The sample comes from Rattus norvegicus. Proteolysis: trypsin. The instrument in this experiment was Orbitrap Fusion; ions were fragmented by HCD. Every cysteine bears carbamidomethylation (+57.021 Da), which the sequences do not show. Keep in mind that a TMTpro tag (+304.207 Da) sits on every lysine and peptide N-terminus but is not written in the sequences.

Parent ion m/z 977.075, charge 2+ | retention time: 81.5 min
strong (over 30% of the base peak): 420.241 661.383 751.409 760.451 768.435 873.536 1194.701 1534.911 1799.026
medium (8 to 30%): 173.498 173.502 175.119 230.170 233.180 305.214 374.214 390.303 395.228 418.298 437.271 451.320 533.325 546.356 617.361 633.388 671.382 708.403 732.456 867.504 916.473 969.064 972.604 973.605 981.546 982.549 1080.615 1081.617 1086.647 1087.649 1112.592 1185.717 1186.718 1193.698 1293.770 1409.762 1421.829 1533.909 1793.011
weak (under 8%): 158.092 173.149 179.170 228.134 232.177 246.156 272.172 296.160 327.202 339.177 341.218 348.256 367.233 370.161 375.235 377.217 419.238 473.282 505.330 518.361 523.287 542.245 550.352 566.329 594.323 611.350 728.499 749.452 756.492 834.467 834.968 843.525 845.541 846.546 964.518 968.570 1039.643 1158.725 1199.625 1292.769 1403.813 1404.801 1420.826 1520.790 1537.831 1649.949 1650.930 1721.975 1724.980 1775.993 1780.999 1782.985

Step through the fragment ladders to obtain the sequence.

In neutral form, the 2+ precursor at m/z 977.075 has a mass of 1952.135 Da.

For the y series, read from the C-terminus and start from water plus a proton (19.018):
y1 175.119: +156.101 = R
y2 246.156: +71.037 = A
y3 374.214: +128.058 = Q
y4 473.282: +99.068 = V
y6 671.382: +198.100 = possibly P + T
y7 768.435: +97.053 = P
y8 867.504: +99.069 = V
y9 981.546: +114.042 = N
y10 1080.615: +99.069 = V
y11 1193.698: +113.083 = L/I
y12 1292.769: +99.071 = V
y13 1420.826: +128.057 = Q
y14 1533.909: +113.083 = L/I
The gap from the last y ion to the whole peptide (MH+) is 419.23, which corresponds to D with the terminal +304.21

The b ladder begins at 1.007 (a proton) and is read from the N-terminus:
b1 420.241: +419.234 = D with the terminal +304.21
b2 533.325: +113.084 = L/I
b3 661.383: +128.058 = Q
b4 760.451: +99.068 = V
b5 873.536: +113.085 = L/I
b6 972.604: +99.068 = V
b7 1086.647: +114.043 = N
b8 1185.717: +99.070 = V

Putting the steps together: DLQVLVNVP(198.100 Da)VQAR. This is not a full sequence. L = Leu or Ile.

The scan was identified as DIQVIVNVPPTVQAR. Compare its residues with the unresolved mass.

- PT: calculated 198.100, observed 198.100
Whole peptide: calculated 1952.138 Da, measured 1952.135.

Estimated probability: 99%
Explained peaks:
ion	m/z
y1-NH3	158.092
y1	175.119
int(QV)	228.134
y2	246.156
int(PPT)	296.160
whole tag	305.214
int(IVN)	327.202
int(IQV)	341.218
y3	374.214
int(VPPT)	395.228
b1	420.241
y4	473.282
a2	505.330
int(PPTVQ)	523.287
b2	533.325
int(PPTVQA)	594.323
a3	633.388
b3	661.383
y6	671.382
a4	732.456
y7-NH3	751.409
b4	760.451
y7	768.435
a5	845.541
a5 iso1	846.546
y8	867.504
b5	873.536
y9-NH3	964.518
prec-NH3++	968.570
b6	972.604
b6 iso1	973.605
y9	981.546
y10	1080.615
b7	1086.647
b7 iso1	1087.649
b8	1185.717
b8 iso1	1186.718
y11	1193.698
y12	1292.769
y13	1420.826
y14	1533.909